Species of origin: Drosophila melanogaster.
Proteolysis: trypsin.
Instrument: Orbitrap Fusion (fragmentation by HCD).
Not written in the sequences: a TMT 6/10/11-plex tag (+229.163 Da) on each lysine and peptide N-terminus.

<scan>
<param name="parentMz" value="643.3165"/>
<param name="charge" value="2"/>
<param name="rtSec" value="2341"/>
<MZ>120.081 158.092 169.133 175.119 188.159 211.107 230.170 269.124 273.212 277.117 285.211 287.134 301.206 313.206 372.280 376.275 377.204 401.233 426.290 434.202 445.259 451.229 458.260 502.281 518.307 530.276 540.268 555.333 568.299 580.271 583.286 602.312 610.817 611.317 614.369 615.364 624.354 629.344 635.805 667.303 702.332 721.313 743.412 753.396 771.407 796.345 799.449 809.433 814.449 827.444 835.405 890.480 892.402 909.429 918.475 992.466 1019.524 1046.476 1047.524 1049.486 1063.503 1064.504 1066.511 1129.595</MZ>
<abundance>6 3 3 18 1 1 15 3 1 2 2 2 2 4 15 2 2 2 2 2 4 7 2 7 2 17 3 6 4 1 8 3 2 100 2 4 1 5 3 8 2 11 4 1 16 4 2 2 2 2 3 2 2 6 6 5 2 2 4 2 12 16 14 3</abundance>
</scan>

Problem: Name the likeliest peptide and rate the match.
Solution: M(+15.99)IESEFER (very strong)

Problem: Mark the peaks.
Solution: imm F 120.08, y1-NH3 158.09, y1 175.12, tag ion 230.17, y2-NH3 287.13, b1 377.20, b2-CH4SO 426.29, y3-NH3 434.20, y3 451.23, b3-CH4SO 555.33, y4 580.27, p-CH4SO++ 611.32, y5 667.30, b5-CH4SO 771.41, y6 796.35, b5 835.41, y7-NH3 892.40, y7 909.43, b6-CH4SO 918.48, b7-CH4SO 1047.52

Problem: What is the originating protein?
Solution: NFU1 iron-sulfur cluster scaffold homolog, mitochondrial (CG32500, Q8SY96), residues 257 to 264 (shared; other genes: 2).